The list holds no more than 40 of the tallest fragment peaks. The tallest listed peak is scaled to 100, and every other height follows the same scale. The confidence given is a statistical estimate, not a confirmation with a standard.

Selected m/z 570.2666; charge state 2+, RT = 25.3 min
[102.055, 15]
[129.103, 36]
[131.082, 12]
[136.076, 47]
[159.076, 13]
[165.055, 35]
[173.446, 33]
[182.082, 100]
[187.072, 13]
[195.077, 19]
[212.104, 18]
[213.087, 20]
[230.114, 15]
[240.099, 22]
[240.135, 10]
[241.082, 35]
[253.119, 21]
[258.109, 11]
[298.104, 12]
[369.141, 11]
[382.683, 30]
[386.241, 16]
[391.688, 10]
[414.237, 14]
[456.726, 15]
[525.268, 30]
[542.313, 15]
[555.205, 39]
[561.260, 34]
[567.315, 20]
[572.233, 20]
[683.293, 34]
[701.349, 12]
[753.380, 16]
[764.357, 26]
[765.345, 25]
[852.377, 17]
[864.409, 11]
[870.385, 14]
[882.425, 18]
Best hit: QEEGEKVSAY
Conf.: 99%
Mods: none | Formula: C48H74N12O20 | Calculated monoisotopic mass: 1138.5142 Da | Share of listed intensity explained: 56% | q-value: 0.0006 | Taxon: Homo sapiens | Stretches of unproven order: Q1-E2, G4-E5, K6-S8
Fragment assignments:
[102.055, 15] [immonium E]
[129.103, 36] [unknown]
[131.082, 12] [int. SA-CO]
[136.076, 47] [immonium Y]
[159.076, 13] [int. SA]
[165.055, 35] [unknown]
[173.446, 33] [unknown]
[182.082, 100] [y1]
[187.072, 13] [int. EG]
[195.077, 19] [unknown]
[212.104, 18] [unknown]
[213.087, 20] [unknown]
[230.114, 15] [a2]
[240.099, 22] [b2-H2O]
[240.135, 10] [unknown]
[241.082, 35] [b2-NH3]
[253.119, 21] [y2]
[258.109, 11] [b2]
[298.104, 12] [unknown]
[369.141, 11] [b3-H2O]
[382.683, 30] [unknown]
[386.241, 16] [int. KVSA]
[391.688, 10] [b7-H2O(2+)]
[414.237, 14] [int. GEKV]
[456.726, 15] [unknown]
[525.268, 30] [unknown]
[542.313, 15] [unknown]
[555.205, 39] [b5-H2O]
[561.260, 34] [parent-H2O(2+)]
[567.315, 20] [y5]
[572.233, 20] [unknown]
[683.293, 34] [unknown]
[701.349, 12] [unknown]
[753.380, 16] [y7]
[764.357, 26] [unknown]
[765.345, 25] [unknown]
[852.377, 17] [unknown]
[864.409, 11] [y8-H2O]
[870.385, 14] [b8-NH3]
[882.425, 18] [y8]

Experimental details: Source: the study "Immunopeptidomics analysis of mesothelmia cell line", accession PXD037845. organism=Homo sapiens. Digestion protocol: none (no protease). The data come from Orbitrap Fusion.